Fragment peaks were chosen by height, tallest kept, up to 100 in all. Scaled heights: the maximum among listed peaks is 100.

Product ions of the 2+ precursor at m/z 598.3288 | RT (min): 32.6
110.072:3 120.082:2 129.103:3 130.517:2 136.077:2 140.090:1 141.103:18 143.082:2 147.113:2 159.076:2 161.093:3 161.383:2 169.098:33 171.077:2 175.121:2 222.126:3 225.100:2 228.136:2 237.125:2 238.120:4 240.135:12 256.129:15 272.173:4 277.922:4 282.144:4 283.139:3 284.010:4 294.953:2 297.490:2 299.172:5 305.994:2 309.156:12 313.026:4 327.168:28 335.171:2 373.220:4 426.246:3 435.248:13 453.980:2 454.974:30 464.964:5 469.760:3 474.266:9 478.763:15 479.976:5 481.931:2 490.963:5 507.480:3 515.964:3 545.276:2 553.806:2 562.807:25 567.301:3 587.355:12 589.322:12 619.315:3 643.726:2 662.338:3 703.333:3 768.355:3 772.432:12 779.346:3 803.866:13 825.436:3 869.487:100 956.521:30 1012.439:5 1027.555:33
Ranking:
* APASPGQLTTPR	near certain, 99%
Modified residues: none; Molecular formula: C51H86N16O17; Error: +6.2 ppm; Matched intensity: 73%; Bonds covered: 10 of 11; Neutral mass: 1194.643 Da
Ion assignments: 141.103 -> a2 | 159.076 -> internal AS | 169.098 -> b2 | 175.121 -> y1 | 222.126 -> b3-H2O | 238.120 -> internal PAS-H2O | 240.135 -> b3 | 256.129 -> internal PAS | 272.173 -> y2 | 283.139 -> internal PGQ | 299.172 -> a4 | 309.156 -> b4-H2O | 327.168 -> b4 | 373.220 -> y3 | 426.246 -> y8-H2O++ | 435.248 -> y8++ | 469.760 -> y9-H2O++ | 474.266 -> y4 | 478.763 -> y9++ | 553.806 -> y11-H2O++ | 562.807 -> y11++ | 587.355 -> y5 | 589.322 -> precursor-H2O++ | 772.432 -> y7 | 869.487 -> y8 | 956.521 -> y9 | 1027.555 -> y10

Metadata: organism=Homo sapiens. The technique used to fragment the peptides was HCD.